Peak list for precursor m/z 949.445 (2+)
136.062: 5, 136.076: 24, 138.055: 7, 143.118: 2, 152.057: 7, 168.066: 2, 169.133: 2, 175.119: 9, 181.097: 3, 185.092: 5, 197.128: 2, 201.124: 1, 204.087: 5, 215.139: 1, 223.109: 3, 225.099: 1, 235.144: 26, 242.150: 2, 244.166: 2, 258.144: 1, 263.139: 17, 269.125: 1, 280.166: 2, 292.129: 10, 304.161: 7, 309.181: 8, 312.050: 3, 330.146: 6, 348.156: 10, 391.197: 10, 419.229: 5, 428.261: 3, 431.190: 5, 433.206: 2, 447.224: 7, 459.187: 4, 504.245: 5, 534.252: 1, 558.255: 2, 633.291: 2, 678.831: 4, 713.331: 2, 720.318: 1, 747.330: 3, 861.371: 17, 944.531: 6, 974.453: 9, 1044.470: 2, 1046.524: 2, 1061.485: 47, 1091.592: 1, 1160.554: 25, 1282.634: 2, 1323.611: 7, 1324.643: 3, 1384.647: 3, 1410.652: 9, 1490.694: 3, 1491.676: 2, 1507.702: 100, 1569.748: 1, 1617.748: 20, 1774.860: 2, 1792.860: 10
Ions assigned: 175.12 y1+; 304.16 y2+; 433.21 y3+; 504.25 y4+; 747.33 y6+; 861.37 y7+; 974.45 y8+; 1061.49 y9+; 1160.55 y10+; 1323.61 y11+; 1410.65 y12+; 1507.70 y13+; 263.14 b2+; 391.20 b3+; 1617.75 y14-H2O+; 558.26 b5-NH3+; 235.14 a2+; 185.09 internal PS; 201.12 internal SI; 292.13 internal YQ; 330.15 internal PSY-H2O; 348.16 internal PSY; 447.22 internal PSYV; 534.25 internal PSYVS; 136.08 immonium Y
Candidate sequences:
1. VYQPSYVSINNEAEER (confident)
Chemical formula: C82H124N22O30 | Share of listed intensity explained: 75% | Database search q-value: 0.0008 | Source protein: Mitogen-activated protein kinase kinase kinase 15 (Map3k15, A2AQW0) | Protein's organism: Mus musculus | Observed mass: 1896.875 Da | Order not fixed by the main ion series: V1-Y2, N11-E12

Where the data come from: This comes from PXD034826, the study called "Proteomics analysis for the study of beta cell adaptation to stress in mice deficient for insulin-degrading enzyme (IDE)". Sampled organism(s): Mus musculus. Recorded for this sample: strain: NOD; material: pancreatic islets. Protease: trypsin. MS instrument: timsTOF. Where isotope peaks gave a fragment's charge, it was converted to its singly charged m/z.